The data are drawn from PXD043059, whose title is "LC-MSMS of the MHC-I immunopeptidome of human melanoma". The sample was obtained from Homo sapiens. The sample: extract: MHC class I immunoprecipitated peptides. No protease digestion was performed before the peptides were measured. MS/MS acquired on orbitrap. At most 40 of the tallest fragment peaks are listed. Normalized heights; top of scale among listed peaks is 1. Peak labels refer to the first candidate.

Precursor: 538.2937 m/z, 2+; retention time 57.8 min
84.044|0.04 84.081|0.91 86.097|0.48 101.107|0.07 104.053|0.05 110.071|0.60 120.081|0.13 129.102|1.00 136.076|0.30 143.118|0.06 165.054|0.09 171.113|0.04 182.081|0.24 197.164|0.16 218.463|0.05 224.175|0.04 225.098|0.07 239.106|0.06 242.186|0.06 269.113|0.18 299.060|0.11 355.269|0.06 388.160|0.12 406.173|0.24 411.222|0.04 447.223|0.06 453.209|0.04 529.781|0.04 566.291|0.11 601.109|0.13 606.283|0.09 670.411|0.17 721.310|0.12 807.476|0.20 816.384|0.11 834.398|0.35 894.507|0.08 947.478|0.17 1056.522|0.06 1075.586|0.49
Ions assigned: [(84.08, "imm(K-NH3)"), (86.10, "imm(L/I)"), (101.11, "a1"), (110.07, "imm(H)"), (136.08, "imm(Y)"), (182.08, "y1"), (224.18, "b2-H2O"), (225.10, "int(HS)"), (242.19, "b2"), (269.11, "y2"), (355.27, "b3"), (388.16, "y3-H2O"), (406.17, "y3"), (453.21, "int(DSLH)"), (529.78, "parent-NH3++"), (606.28, "y5"), (670.41, "b6"), (721.31, "y6"), (807.48, "b7"), (816.38, "y7-H2O"), (834.40, "y7"), (894.51, "b8"), (947.48, "y8")]
Candidates:
#1 KLIDSLHSY: 0.99
PTMs: none; Chemical formula: C49H78N12O15; Precursor error: +1.8 ppm; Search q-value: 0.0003; Protein: Peroxynitrite isomerase THAP4 (THAP4, Q8WY91); Protein's organism: Homo sapiens; Measured neutral mass: 1074.573 Da; Residues whose order the peaks leave open: S5-L6